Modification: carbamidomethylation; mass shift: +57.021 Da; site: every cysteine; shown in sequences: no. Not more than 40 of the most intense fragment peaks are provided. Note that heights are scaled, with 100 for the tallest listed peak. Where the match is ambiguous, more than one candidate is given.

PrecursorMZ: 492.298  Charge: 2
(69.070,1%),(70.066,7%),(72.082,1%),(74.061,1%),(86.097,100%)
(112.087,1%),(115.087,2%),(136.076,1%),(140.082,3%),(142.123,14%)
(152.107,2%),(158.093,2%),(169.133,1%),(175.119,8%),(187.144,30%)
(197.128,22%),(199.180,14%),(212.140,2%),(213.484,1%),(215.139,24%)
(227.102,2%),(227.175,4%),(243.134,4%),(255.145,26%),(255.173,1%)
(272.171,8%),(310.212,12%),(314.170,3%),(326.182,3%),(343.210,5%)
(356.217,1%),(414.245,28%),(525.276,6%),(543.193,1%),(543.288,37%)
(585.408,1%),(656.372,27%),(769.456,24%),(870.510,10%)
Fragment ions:
L/I immonium 86.10
y5 543.29
a2 187.14
y4 414.25
y6 656.37
y2-NH3 255.15
b2 215.14
y7 769.46
b2-H2O 197.13
int. LI-CO 199.18
b3-H2O 310.21
y8 870.51
y1 175.12
y2 272.17
P immonium 70.07
y5-H2O 525.28
y3 343.21
int. LI 227.18
int. IE 243.13
y3-NH3 326.18
int. IEA 314.17
y1-NH3 158.09
int. LIE 356.22
T immonium 74.06
R-NH3 immonium 112.09
Top candidate: ITLIEAAPR (0.99)
Modifications: none
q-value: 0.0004
Observed mass: 982.581 Da

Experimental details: Material from Hyphomicrobium sp. MC8b was analysed. Recorded for this sample: strain: MC8b; material: cells; medium: mineral minimal medium; time: exponential phase; genome: PRJEB40967. Enzyme used for proteolysis: trypsin. Instrument of acquisition: Q Exactive HF.